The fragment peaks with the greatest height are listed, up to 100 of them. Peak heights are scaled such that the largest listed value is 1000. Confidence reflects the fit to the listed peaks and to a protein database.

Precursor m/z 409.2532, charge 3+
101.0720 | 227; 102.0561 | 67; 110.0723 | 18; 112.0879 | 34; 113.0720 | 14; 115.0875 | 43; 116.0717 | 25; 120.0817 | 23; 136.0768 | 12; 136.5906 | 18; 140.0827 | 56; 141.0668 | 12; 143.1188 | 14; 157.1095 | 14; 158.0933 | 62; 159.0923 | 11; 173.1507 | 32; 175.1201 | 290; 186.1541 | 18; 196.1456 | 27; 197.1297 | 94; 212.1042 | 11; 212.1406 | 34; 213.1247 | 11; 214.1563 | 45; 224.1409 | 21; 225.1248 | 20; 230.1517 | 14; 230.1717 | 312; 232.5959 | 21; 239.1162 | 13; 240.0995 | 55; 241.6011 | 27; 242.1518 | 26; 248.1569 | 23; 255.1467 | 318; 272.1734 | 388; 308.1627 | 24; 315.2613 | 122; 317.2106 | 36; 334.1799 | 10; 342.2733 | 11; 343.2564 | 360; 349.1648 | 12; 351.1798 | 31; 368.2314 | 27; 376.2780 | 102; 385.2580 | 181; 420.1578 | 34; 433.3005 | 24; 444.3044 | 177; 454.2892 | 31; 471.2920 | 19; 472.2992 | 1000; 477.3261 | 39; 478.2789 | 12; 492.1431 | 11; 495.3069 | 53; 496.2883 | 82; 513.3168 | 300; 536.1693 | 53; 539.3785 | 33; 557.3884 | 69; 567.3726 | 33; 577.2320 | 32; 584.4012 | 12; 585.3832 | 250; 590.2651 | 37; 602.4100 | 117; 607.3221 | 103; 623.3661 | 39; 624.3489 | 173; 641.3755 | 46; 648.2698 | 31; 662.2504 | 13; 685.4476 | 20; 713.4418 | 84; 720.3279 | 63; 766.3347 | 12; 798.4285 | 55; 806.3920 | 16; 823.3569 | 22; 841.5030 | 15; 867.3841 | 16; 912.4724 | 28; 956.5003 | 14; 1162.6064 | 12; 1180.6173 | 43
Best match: [TMT6plex]-LELQQLPR - very strong
Molecular formula: C52[13C]4H97N14[15N]O15
Monoisotopic mass: 1224.7393 Da
Mass error: -1.3 ppm
Matched intensity: 73%
Cleavages seen: 7 of 7
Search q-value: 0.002
Source protein: Small ribosomal subunit protein uS14 (rpsN, Q0K632)
Position in protein: 46-53
Species: Cupriavidus necator
Assigned peaks: b2 (472.30), y2 (272.17), b1 (343.26), y2-NH3 (255.15), tag ion (230.17), y4 (513.32), y1 (175.12), b3 (585.38), Imm-Q (101.07), y3 (385.26), a2 (444.30), y5-NH3 (624.35), a1 (315.26), b4 (713.44), y4-NH3 (496.29), a3 (557.39), Imm-E (102.06), y1-NH3 (158.09), y4-H2O (495.31), y5 (641.38), LQ-CO internal (214.16), Imm-R-NH3 (112.09), b3-H2O (567.37), b2-H2O (454.29), y3-NH3 (368.23), LQ internal (242.15), a4 (685.45), y2++ (136.59), b5 (841.50), y1-H2O (157.11)

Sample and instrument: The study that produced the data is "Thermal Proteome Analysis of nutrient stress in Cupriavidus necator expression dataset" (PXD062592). The sample was prepared from Cupriavidus necator H16. Sample details: strain: H16; material: cells. Digested with trypsin. The measurements were made on Q Exactive. Fragments with a clear isotope pattern were recalculated as singly charged ions.